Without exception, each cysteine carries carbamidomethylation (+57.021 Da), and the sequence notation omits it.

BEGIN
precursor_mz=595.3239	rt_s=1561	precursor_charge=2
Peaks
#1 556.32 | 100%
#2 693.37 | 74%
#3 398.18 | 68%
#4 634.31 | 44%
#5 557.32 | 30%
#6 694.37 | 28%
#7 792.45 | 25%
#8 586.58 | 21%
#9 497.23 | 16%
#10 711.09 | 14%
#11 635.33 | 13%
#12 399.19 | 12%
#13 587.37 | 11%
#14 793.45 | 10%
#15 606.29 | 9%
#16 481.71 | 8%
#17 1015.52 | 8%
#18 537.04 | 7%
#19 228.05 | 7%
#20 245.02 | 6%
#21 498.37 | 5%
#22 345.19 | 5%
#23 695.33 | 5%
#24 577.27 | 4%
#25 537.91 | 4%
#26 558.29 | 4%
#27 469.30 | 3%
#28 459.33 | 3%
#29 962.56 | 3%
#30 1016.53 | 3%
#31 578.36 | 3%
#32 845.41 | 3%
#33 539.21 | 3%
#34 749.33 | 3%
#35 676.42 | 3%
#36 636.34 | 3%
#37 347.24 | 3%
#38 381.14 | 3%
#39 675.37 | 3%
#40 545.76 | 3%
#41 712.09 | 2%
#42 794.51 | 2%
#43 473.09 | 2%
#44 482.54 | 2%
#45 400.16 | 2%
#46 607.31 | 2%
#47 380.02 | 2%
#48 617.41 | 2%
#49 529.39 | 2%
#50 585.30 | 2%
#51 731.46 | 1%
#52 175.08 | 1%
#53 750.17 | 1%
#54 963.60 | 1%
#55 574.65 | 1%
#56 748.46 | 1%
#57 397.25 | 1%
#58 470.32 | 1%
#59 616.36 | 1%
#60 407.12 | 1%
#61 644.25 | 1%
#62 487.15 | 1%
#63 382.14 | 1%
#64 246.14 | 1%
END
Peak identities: 175.08 [y1] | 345.19 [y3] | 459.33 [y4] | 556.32 [y5] | 693.37 [y6] | 347.24 [y6(2+)] | 792.45 [y7] | 962.56 [y8] | 481.71 [y8(2+)] | 545.76 [y9(2+)] | 228.05 [b2] | 398.18 [b3] | 497.23 [b4] | 634.31 [b5] | 845.41 [b7] | 1015.52 [b9] | 539.21 [y5-NH3] | 675.37 [y6-H2O] | 676.42 [y6-NH3] | 381.14 [b3-NH3] | 469.30 [a4] | 606.29 [a5] | 586.58 [precursor-H2O(2+)] | 399.19 [b3+i] | 498.37 [b4+i] | 557.32 [y5+i] | 635.33 [b5+i] | 694.37 [y6+i] | 793.45 [y7+i] | 963.60 [y8+i] | 1016.53 [b9+i]
Sequence: (+42.01)-GQK(+42.01)VHPNGIR
Probability: 99%
Modified residues: acetylation on the N-terminus and acetylation on K3 | Theoretical neutral mass: 1188.6364 Da | Measured neutral mass: 1188.633 Da | Order not shown by the fragments: G8-I9

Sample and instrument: Cleaved with trypsin. Tandem mass spectra were obtained on LTQ Orbitrap Elite by means of CID fragmentation. Fragment m/z values are accurate only to about 0.5.